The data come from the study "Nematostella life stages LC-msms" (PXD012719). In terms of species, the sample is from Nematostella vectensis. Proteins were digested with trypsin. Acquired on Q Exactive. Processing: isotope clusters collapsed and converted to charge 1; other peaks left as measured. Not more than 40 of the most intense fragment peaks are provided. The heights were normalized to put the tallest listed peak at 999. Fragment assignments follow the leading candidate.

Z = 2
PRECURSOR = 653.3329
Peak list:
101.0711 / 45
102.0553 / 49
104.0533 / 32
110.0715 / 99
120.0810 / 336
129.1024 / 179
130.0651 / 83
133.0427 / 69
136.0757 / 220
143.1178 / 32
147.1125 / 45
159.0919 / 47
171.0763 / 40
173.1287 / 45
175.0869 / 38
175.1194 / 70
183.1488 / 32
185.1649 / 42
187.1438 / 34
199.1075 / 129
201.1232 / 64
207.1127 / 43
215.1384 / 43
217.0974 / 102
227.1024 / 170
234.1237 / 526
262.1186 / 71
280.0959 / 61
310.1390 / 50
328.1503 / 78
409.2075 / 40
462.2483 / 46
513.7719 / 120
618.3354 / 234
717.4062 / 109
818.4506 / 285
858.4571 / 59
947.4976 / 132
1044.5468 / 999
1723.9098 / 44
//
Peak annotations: 175.1194 y(1) +R | 462.2483 y(3) +WT | 618.3354 y(5) +GV | 717.4062 y(6) +V | 818.4506 y(7) +T | 947.4976 y(8) +E | 1044.5468 y(9) +P | 262.1186 b(2) +NF | 513.7719 y(9)-H2O++ | 234.1237 a(2) | 173.1287 int(TV-CO) | 199.1075 int(PE-CO) | 201.1232 int(TV) | 227.1024 int(PE) | 310.1390 int(PET-H2O) | 328.1503 int(PET) | 102.0553 immonium E | 120.0810 immonium F | 159.0919 immonium W
Peptide: NFPETVGVWTR
Chance of being right: 99%
Competing matches: none
Share of listed intensity explained: 72%; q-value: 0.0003; Source protein: Uncharacterized protein (NEMVEDRAFT_v1g246312, A7SN52); Location: 222-232; Species: Nematostella vectensis; Neutral mass: 1304.651 Da